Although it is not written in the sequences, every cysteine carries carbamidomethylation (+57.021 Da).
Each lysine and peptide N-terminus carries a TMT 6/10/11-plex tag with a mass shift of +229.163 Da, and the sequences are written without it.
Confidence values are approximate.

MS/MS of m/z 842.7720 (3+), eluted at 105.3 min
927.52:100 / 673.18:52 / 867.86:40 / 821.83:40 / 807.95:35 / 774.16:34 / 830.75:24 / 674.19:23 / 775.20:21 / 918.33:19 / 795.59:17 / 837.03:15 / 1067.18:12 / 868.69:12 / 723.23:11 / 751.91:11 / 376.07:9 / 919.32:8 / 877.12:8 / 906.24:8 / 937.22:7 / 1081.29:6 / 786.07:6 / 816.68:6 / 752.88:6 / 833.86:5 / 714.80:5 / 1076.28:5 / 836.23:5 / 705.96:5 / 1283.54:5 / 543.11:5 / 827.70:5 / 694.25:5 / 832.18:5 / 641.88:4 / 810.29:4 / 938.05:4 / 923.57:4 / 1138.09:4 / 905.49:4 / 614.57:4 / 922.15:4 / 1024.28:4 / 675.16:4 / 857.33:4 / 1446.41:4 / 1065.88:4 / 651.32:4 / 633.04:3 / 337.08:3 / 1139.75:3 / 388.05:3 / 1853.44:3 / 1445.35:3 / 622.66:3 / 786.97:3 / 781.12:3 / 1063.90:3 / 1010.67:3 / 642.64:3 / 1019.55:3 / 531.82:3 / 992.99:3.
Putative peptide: LSLYSETDSGYGSYTPSLK
Confidence: confident, 99%
PTMs: only the fixed ones
Share of listed intensity explained: 57%
Bond coverage: 10 of 18
Organism: Mus musculus
Residues whose order the peaks leave open: L1-L3, Y4-E6, T7-S9, P16-L18
Assignments:
337.08 y(4)++
376.07 y(1)
543.11 b(3)
622.66 y(9)++
651.32 y(10)++
673.18 y(4)
674.19 y(4) 13C
723.23 b(11)++
751.91 b(12)++ or y(12)++
774.16 y(5)
786.07 b(13)-H2O++
795.59 b(13)++
867.86 b(14)-H2O++ or y(14)++
877.12 b(14)++
918.33 b(15)-H2O++
922.15 b(6)
927.52 b(15)++
937.22 y(6)
938.05 y(6) 13C
1024.28 y(7)
1067.18 b(18)-H2O++ or b(18)-NH3++
1081.29 y(8)
1445.35 b(11)
1853.44 b(15)

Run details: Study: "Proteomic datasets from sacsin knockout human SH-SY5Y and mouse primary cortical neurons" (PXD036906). Species sampled: Mus musculus. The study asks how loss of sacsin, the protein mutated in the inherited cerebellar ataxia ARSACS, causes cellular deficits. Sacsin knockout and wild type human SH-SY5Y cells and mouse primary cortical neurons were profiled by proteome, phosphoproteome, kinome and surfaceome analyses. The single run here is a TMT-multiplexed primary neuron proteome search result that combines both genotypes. The proteins underwent trypsin digestion. Precursors were fragmented using CID. Low-resolution MS/MS; allow 0.5 m/z on fragment masses.